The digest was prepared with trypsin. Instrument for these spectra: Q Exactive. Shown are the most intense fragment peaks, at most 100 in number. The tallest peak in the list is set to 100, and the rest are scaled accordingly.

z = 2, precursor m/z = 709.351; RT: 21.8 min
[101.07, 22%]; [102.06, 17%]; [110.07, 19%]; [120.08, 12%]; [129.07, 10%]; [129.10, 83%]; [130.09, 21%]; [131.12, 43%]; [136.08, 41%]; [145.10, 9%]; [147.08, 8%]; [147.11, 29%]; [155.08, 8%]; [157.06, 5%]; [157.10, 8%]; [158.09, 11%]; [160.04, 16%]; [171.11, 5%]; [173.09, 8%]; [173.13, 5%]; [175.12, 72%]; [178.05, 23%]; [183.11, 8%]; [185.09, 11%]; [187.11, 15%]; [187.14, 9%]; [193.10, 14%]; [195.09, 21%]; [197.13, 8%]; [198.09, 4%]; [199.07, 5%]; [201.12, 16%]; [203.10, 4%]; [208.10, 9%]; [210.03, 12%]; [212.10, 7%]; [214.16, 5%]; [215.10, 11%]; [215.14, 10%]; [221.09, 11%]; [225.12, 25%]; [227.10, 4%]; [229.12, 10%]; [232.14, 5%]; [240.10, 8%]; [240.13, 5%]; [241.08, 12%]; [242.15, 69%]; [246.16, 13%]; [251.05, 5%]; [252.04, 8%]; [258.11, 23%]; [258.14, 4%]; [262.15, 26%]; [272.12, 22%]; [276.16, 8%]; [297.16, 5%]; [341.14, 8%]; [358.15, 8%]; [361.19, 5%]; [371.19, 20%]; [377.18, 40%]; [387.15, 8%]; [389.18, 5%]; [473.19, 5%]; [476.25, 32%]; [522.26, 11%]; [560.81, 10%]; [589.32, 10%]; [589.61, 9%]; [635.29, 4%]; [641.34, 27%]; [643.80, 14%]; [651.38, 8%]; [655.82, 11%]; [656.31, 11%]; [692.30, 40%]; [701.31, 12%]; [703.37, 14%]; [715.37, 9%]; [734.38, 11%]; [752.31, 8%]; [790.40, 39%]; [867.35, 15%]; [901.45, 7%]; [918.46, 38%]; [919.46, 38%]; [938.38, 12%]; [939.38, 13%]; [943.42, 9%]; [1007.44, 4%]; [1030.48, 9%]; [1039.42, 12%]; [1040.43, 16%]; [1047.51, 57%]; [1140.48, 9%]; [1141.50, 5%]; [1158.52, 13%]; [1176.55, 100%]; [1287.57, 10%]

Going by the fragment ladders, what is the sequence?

The neutral mass is 1416.687 Da for the 2+ precursor at m/z 709.351.

y ions in order from the C-terminus, measured from water plus a proton (19.018):
y1 175.12: +156.10 = R
y3 377.18: +202.06 = a gap, perhaps A + M, or D + S
y4 476.25: +99.07 = V
y5 589.32: +113.07 = L/I
y6 703.37: +114.05 = N
y7 790.40: +87.03 = S
y8 918.46: +128.06 = Q
y9 1047.51: +129.05 = E
y10 1176.55: +129.04 = E
Subtract the last y ion from the whole peptide (MH+): 241.14 = a gap, perhaps L/I + Q

From a start of one proton (1.007), the b ions read from the N-terminal end:
b2 242.15: +241.14 = a gap, perhaps L/I + Q
b3 371.19: +129.04 = E

The steps fix {241.14}EEQSNLV{202.06}R, where a mass stands for residues that they leave open. Leu and Ile weigh the same, so both are written L.

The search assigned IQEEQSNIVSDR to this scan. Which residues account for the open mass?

241.14 Da is IQ, whose residues add up to 241.143.
202.06 Da is SD, whose residues add up to 202.059.
Total: 1416.684 Da calculated, 1416.687 Da from the precursor.

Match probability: 0.99
Ions assigned:
* 101.07 = immonium Q
* 102.06 = immonium E
* 158.09 = y(1)-17
* 175.12 = y(1)
* 214.16 = a(2)
* 225.12 = b(2)-17
* 242.15 = b(2)
* 371.19 = b(3)
* 377.18 = y(3)
* 387.15 = internal-QEE
* 476.25 = y(4)
* 589.32 = y(5)
* 643.80 = y(11)-18^2
* 703.37 = y(6)
* 790.40 = y(7)
* 901.45 = y(8)-17
* 918.46 = y(8)
* 919.46 = y(8)+i
* 1030.48 = y(9)-17
* 1047.51 = y(9)
* 1176.55 = y(10)
* 1287.57 = y(11)-17